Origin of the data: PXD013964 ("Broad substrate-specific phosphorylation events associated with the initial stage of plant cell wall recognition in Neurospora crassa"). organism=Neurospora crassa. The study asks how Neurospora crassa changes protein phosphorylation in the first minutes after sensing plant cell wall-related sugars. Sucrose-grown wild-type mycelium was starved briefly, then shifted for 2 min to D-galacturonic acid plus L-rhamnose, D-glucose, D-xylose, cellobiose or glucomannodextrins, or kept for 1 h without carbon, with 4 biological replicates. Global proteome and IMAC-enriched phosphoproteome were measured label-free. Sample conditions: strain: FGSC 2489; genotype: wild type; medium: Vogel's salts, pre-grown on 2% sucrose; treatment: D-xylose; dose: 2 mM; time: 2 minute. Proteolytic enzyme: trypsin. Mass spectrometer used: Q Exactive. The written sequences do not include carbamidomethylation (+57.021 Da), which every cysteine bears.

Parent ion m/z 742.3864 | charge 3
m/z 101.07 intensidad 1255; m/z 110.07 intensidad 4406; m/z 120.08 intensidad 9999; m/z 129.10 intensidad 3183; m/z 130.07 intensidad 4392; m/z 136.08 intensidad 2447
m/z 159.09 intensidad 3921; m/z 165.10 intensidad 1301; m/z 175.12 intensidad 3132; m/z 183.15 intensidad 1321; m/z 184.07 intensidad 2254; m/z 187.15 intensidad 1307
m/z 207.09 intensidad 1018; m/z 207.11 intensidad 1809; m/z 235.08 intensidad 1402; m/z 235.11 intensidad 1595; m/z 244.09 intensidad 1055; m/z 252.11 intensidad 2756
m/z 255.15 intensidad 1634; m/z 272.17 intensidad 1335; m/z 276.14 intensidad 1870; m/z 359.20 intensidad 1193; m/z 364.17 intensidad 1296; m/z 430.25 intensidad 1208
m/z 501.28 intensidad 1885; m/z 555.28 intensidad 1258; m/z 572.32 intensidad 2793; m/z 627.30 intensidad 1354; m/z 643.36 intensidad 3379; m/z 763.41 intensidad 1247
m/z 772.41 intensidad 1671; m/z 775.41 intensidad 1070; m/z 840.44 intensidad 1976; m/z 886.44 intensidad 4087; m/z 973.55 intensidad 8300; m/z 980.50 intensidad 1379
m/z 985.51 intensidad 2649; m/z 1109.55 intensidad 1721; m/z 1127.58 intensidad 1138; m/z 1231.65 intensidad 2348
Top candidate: VAGNRQDVWTIVNEAAAASPR (confidence 0.99)
Molecular formula: C95H153N31O31
Theoretical neutral mass: 2224.1349 Da
Mass error: +1.1 ppm
Cleavages seen: 12 of 20
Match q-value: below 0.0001
Protein: Kynurenine-oxoglutarate transaminase 1 (nic-4, Q1K523)
Position in protein: 53-73
Precursor neutral mass: 2224.137 Da
Stretches of unproven order: V1-V8, W9-T10
What each peak is:
886.44  y9
159.09  W immonium
643.36  y7
175.12  y1
572.32  y6
985.51  y10
840.44  b8
501.28  y5
207.11  y4-NH3 2+
1109.55  b10-H2O
772.41  y8
255.15  y2-NH3
272.17  y2
101.07  Q immonium
430.25  y4
359.20  y3
1127.58  b10